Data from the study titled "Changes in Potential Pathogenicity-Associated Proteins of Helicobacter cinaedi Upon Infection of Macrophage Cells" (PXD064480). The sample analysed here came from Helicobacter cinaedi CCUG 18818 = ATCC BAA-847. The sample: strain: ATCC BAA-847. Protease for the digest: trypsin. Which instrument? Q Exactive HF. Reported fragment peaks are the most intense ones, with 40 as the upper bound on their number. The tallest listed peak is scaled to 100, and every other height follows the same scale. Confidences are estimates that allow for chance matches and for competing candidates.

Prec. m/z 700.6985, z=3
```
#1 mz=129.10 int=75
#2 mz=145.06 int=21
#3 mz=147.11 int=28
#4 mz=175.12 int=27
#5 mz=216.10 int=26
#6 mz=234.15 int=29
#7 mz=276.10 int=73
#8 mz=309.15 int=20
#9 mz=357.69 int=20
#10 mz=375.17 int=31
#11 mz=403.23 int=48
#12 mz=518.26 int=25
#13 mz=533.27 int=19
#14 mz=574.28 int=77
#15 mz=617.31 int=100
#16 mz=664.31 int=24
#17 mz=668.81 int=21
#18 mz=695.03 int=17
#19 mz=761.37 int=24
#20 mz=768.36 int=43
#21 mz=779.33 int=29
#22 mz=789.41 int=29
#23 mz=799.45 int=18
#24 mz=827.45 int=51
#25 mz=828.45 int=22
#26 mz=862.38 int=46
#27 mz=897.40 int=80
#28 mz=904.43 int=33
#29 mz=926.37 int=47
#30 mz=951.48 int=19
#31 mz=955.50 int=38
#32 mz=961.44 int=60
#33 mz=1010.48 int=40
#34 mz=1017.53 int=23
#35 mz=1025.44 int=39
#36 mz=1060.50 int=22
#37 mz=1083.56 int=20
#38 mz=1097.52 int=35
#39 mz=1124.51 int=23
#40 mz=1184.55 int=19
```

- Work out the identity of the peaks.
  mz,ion
617.31,b5
574.28,y5
129.10,y1-H2O
955.50,b8
904.43,y8
789.41,y7
234.15,y2
147.11,y1
1017.53,y9
309.15,b5^2
357.69,b6^2
1083.56,b9
695.03,p-NH3^3

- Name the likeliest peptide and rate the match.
  IRESMPLQQLDSKPQDSK [99%]

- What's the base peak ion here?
  It is b5 at m/z 617.31: the first 5 residues (IRESM), charge 1+.

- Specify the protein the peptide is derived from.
  Efflux transporter, RND family, MFP subunit (ttgA, A0AAI8QGT8), residues 354 to 371.